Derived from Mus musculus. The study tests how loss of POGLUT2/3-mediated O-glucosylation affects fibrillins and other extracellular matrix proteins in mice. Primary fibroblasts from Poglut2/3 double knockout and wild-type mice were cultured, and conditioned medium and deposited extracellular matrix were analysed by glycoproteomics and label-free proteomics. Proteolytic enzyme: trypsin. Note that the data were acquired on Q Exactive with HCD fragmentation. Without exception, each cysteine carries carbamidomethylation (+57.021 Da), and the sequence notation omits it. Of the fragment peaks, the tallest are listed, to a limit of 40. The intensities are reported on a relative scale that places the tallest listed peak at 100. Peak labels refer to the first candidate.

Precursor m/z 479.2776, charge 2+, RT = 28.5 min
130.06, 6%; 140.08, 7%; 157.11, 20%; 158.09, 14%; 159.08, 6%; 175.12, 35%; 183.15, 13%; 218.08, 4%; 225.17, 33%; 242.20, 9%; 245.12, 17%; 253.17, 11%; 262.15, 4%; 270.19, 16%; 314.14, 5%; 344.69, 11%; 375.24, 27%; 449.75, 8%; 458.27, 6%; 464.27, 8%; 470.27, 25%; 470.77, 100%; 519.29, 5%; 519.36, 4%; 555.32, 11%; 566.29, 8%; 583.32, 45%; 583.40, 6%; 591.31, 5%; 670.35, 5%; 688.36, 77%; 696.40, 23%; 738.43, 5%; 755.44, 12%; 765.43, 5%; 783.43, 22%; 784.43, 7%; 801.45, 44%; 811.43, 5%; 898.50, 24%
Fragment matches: [(175.12, "y1"), (262.15, "y2"), (375.24, "y3"), (591.31, "y5"), (688.36, "y6"), (344.69, "y6²⁺"), (801.45, "y7"), (270.19, "b2"), (583.32, "b5"), (696.40, "b6"), (783.43, "b7"), (157.11, "y1-H2O"), (158.09, "y1-NH3"), (245.12, "y2-NH3"), (670.35, "y6-H2O"), (784.43, "y7-NH3"), (253.17, "b2-NH3"), (566.29, "b5-NH3"), (765.43, "b7-H2O"), (242.20, "a2"), (555.32, "a5"), (755.44, "a7"), (470.27, "p-H2O²⁺"), (470.77, "p-NH3²⁺"), (314.14, "int PSE")]
Leading candidate: RLPSELSR - near certain, 99%
PTMs: none; Intensity explained: 80%; Protein match: Cytokine receptor-like factor 1 (Crlf1, Q9JM58); Precursor neutral mass: 956.541 Da; Order taken from the database: S4-E5